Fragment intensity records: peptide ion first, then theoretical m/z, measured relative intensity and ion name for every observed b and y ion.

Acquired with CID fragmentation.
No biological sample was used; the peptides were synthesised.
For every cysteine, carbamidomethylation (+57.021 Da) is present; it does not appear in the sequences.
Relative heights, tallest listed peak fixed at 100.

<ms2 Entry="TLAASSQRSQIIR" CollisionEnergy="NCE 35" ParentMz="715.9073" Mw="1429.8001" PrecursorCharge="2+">
<masses>1256.696 1216.676 1145.639 1143.612 1074.601 1030.528 987.569 902.469 900.537 815.437 772.479 665.383 659.336 628.852 616.378 608.841 573.323 572.309 537.804 531.277 529.346 515.767 494.288 451.738 450.772 444.245 408.222 401.287 386.743 357.213 288.203 286.176 215.139</masses>
<heights>100 2 3 41 4 25 5 12 5 27 6 18 4 2 64 19 14 7 6 5 25 6 13 4 9 4 6 15 1 7 14 26 16</heights>
<label>"b12" "y11" "y10" "b11" "y9" "b10" "y8" "b9" "y7" "b8" "y6" "y12 2+" "b7" "b12 2+" "y5" "y11 2+" "y10 2+" "b11 2+" "y9 2+" "b6" "y4" "b10 2+" "y8 2+" "b9 2+" "y7 2+" "b5" "b8 2+" "y3" "y6 2+" "b4" "y2" "b3" "b2"</label>
</ms2>

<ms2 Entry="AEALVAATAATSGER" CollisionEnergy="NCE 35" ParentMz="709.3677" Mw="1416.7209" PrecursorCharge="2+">
<masses>1243.616 1217.648 1146.611 1114.574 1057.552 1033.527 970.520 934.459 869.473 863.422 798.436 792.385 727.398 691.337 673.849 626.351 620.300 609.328 555.314 549.263 517.267 484.277 448.215 385.208 361.183 304.162 272.124</masses>
<heights>5 1 3 2 15 20 31 65 36 40 31 42 19 100 6 27 75 2 25 48 2 24 41 10 31 4 8</heights>
<label>"b14" "y13" "y12" "b13" "b12" "y11" "b11" "y10" "b10" "y9" "b9" "y8" "b8" "y7" "y14 2+" "b7" "y6" "y13 2+" "b6" "y5" "y11 2+" "b5" "y4" "b4" "y3" "y2" "b3"</label>
</ms2>

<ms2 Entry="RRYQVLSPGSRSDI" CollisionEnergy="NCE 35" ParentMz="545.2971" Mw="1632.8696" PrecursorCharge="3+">
<masses>818.400 731.368 634.315 572.815 529.299 452.262 408.746 366.188 352.204 313.210 302.669</masses>
<heights>44 100 22 22 22 56 33 33 22 11 11</heights>
<label>"y8" "y7" "y6" "b10 2+" "b9 2+" "b7 2+" "b6 2+" "y7 2+" "b5 2+" "b2" "b4 2+"</label>
</ms2>

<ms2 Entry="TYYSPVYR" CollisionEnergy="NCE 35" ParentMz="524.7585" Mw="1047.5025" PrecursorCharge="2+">
<masses>874.398 784.399 621.336 534.303 515.214 474.235 428.182 392.703 338.182 265.118 175.119</masses>
<heights>1 100 23 13 32 2 10 1 1 33 3</heights>
<label>"b7" "y6" "y5" "y4" "b4" "y7 2+" "b3" "y6 2+" "y2" "b2" "y1"</label>
</ms2>

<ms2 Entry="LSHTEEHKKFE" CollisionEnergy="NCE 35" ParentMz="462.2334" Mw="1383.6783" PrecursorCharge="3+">
<masses>697.315 636.304 619.320 592.788 568.273 551.319 545.786 524.259 481.738 473.735 423.224 417.691 409.214 344.692 338.182 295.129 276.163 201.123 148.060</masses>
<heights>12 76 36 100 16 28 4 80 8 8 20 20 36 92 8 8 4 12 8</heights>
<label>"b6" "y10 2+" "b10 2+" "y9 2+" "b5" "y4" "b9 2+" "y8 2+" "b8 2+" "y7 2+" "y3" "b7 2+" "y6 2+" "y5 2+" "b3" "y2" "y4 2+" "b2" "y1"</label>
</ms2>

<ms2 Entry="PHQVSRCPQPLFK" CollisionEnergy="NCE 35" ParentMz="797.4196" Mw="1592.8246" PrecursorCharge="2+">
<masses>1447.726 1359.720 1231.662 1132.593 1090.521 1045.561 889.460 865.410 729.429 724.367 705.379 680.364 650.833 632.377 616.334 594.291 549.278 545.764 523.284 504.318 481.735 462.246 445.234 365.218 363.178 294.181 235.119</masses>
<heights>9 14 16 23 100 9 7 7 20 55 25 27 98 20 18 14 9 36 18 68 14 11 7 5 11 14 9</heights>
<label>"b12" "y11" "y10" "y9" "b9" "y8" "y7" "b7" "y6" "b12 2+" "b6" "y11 2+" "b11 2+" "y5" "y10 2+" "b10 2+" "b5" "b9 2+" "y8 2+" "y4" "b8 2+" "b4" "y7 2+" "y6 2+" "b3" "y2" "b2"</label>
</ms2>

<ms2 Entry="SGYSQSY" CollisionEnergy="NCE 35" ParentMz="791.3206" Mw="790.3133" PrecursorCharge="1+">
<masses>704.289 647.267 610.247 523.215 484.204 397.172 395.156 308.124 269.113</masses>
<heights>2 11 93 100 23 15 13 12 4</heights>
<label>"y6" "y5" "b6" "b5" "y4" "y3" "b4" "b3" "y2"</label>
</ms2>

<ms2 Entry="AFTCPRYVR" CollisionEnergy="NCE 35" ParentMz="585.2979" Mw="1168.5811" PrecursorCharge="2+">
<masses>995.477 951.483 896.408 850.435 733.345 690.405 577.244 549.779 498.242 480.191 476.245 448.708 437.251 425.721 345.706 320.160 274.187 219.113 175.119</masses>
<heights>100 10 14 3 16 16 89 19 3 3 29 3 25 17 19 16 6 22 24</heights>
<label>"b8" "y7" "b7" "y6" "b6" "y5" "b5" "y8 2+" "b8 2+" "b4" "y7 2+" "b7 2+" "y3" "y6 2+" "y5 2+" "b3" "y2" "b2" "y1"</label>
</ms2>

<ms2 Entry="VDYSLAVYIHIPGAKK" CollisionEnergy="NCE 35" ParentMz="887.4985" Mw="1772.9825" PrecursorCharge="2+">
<masses>1627.884 1499.789 1274.678 1196.715 1161.594 1125.678 1026.609 1024.535 863.546 837.964 814.446 780.451 750.462 748.388 698.919 655.403 649.319 613.403 581.301 578.282 500.319</masses>
<heights>15 15 100 46 38 38 92 8 46 15 38 77 46 31 15 8 23 31 8 8 85</heights>
<label>"b15" "b14" "b11" "y11" "b10" "y10" "y9" "b9" "y8" "y15 2+" "b15 2+" "y14 2+" "y7" "b7" "y13 2+" "y12 2+" "b6" "y6" "b10 2+" "b5" "y5"</label>
</ms2>

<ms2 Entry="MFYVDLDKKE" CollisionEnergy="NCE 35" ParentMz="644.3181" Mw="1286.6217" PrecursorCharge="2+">
<masses>1156.589 1140.576 1012.481 1009.520 884.386 846.457 769.359 747.388 656.275 632.361 578.798 570.792 541.248 519.277 506.744 505.264 442.180 423.732 404.250 374.198 279.116 276.155</masses>
<heights>15 7 15 100 37 63 15 76 10 37 49 22 15 17 5 80 63 7 46 5 41 20</heights>
<label>"y9" "b9" "b8" "y8" "b7" "y7" "b6" "y6" "b5" "y5" "y9 2+" "b9 2+" "b4" "y4" "b8 2+" "y8 2+" "b3" "y7 2+" "y3" "y6 2+" "b2" "y2"</label>
</ms2>

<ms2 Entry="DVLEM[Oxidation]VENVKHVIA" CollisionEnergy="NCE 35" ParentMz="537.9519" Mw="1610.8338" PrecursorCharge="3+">
<masses>761.900 705.358 699.376 655.824 642.834 578.313 504.795 457.229 455.261 328.187 215.103</masses>
<heights>4 6 100 10 35 9 3 1 3 4 19</heights>
<label>"b13 2+" "b12 2+" "y12 2+" "b11 2+" "y11 2+" "y10 2+" "y9 2+" "b4" "y8 2+" "b3" "b2"</label>
</ms2>

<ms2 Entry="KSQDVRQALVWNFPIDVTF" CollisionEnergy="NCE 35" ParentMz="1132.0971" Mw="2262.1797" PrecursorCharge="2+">
<masses>1920.001 1804.974 1705.906 1572.828 1549.805 1425.760 1350.709 1311.717 1237.625 1138.557 1125.637 1068.050 1049.558 1026.569 999.034 952.477 949.500 913.485 891.986 853.457 842.448 838.435 835.444 786.918 714.389 713.383 691.366 656.362 558.288 481.229 459.220</masses>
<heights>1 19 3 52 2 25 2 30 4 10 9 2 41 35 32 6 100 12 20 5 8 25 6 7 8 2 35 2 2 1 14</heights>
<label>"y16" "y15" "y14" "b13" "y13" "b12" "y11" "b11" "y10" "y9" "b10" "y18 2+" "b18 2+" "b9" "b17 2+" "y8" "b16 2+" "b8" "b15 2+" "y14 2+" "b7" "y7" "b14 2+" "b13 2+" "b6" "b12 2+" "y6" "b11 2+" "b5" "y4" "b4"</label>
</ms2>